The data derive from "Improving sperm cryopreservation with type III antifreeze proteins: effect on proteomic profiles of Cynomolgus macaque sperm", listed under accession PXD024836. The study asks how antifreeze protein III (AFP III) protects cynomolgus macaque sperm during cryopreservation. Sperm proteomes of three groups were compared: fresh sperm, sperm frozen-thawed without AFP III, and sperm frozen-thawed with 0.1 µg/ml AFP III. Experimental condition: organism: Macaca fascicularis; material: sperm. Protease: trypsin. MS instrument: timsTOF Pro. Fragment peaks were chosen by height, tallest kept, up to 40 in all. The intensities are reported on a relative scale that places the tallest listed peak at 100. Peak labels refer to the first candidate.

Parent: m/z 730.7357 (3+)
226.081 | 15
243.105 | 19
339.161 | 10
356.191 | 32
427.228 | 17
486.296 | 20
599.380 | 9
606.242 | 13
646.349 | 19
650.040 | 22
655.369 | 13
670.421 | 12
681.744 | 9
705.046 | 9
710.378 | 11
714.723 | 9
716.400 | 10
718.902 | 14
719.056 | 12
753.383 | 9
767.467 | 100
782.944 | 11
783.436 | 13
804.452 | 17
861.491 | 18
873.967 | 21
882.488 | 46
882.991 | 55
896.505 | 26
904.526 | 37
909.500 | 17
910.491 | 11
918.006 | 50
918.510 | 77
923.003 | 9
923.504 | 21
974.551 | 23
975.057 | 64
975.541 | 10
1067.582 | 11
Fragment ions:
486.296	y4
599.380	y5
670.421	y6
767.467	y7
904.526	y8
1067.582	y9
718.902	y12^2+
804.452	y13^2+
918.006	y16^2+
974.551	y17^2+
650.040	y17^3+
243.105	b2
356.191	b3
427.228	b4
882.488	b8
646.349	y11-17^2+
710.378	y12-17^2+
873.967	y15-17^2+
909.500	y16-17^2+
226.081	b2-17
339.161	b3-17
918.510	y16^2+ M+1
Sequences that fit:
1) NQLAGVK[Carbamyl]QQLYHPALPTLR | 0.85
PTMs: carbamylation on K7
Elemental formula: C98H160N30O27
Calculated mass: 2189.2069 Da
Precursor mass error: -9.9 ppm
Explained intensity: 65%
Residues the ladder does not order: N1-Q2, G5-V6, Q9-L10, P16-R19